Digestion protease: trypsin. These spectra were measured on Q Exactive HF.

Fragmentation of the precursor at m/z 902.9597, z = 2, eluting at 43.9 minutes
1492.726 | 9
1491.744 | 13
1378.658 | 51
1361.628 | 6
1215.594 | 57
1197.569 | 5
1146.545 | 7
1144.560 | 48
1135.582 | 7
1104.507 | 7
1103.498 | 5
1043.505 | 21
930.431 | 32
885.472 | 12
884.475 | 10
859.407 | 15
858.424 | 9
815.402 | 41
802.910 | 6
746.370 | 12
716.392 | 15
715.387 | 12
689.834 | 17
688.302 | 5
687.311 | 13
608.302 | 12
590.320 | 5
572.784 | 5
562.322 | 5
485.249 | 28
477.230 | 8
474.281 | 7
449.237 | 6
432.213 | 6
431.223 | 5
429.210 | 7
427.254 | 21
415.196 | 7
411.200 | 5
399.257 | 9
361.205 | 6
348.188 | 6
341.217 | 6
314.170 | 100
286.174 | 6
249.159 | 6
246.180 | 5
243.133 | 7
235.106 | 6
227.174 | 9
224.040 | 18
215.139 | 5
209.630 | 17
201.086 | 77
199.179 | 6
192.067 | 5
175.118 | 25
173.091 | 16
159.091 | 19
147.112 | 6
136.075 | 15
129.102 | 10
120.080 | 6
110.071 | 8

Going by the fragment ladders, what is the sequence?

The precursor at m/z 902.9597, charge 2+, has a neutral mass of 1803.905 Da.

The y ions, taken from the C-terminus, build up from water plus a proton (19.018):
y1 175.118: +156.100 = R
y3 485.249: +310.131 = a gap, perhaps F + Y
y5 687.311: +202.062 = a gap, perhaps A + M, or C + V, or D + S
y6 815.402: +128.091 = K
y7 930.431: +115.029 = D
y8 1043.505: +113.074 = L/I
y9 1144.560: +101.055 = T
y10 1215.594: +71.034 = A
y11 1378.658: +163.064 = Y
y12 1491.744: +113.086 = L/I
Interval from the last y ion to the full peptide (MH+): 313.17 = residues not identified by this step

b-ion series, N-terminus onward, starting at 1.007 (a proton):
b2 201.086: +200.079 = a gap, perhaps A + E, or C + P
b3 314.170: +113.084 = L/I
b4 427.254: +113.084 = L/I
b5 590.320: +163.066 = Y

What the steps support is <200.079>LLYATLDK<202.062><310.131>R; they leave the rest open. Mass does not tell L from I, so L stands for either.

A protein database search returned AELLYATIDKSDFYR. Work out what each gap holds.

- AE: calculated 200.080, observed 200.079
- SD: calculated 202.059, observed 202.062
- FY: calculated 310.132, observed 310.131
Peptide mass: 1803.904 Da (calculated).

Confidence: confident, 99%
Peak labels:
b3: 314.170
b2: 201.086
y10: 1215.594
y11: 1378.658
y9: 1144.560
y6: 815.402
y7: 930.431
y3: 485.249
y1: 175.118
y8: 1043.505
b4: 427.254
y11++: 689.834
a2: 173.091
imm Y: 136.075
y12: 1491.744
y5: 687.311
y12++: 746.370
y10++: 608.302
a4: 399.257
int LL: 227.174
int EL: 243.133
a3: 286.174
int LL-CO: 199.179
int LYA: 348.188
y13++: 802.910
int LYAT: 449.237
imm F: 120.080
y11-NH3: 1361.628
int YA: 235.106
y9++: 572.784
b5: 590.320
a5: 562.322
int TI: 215.139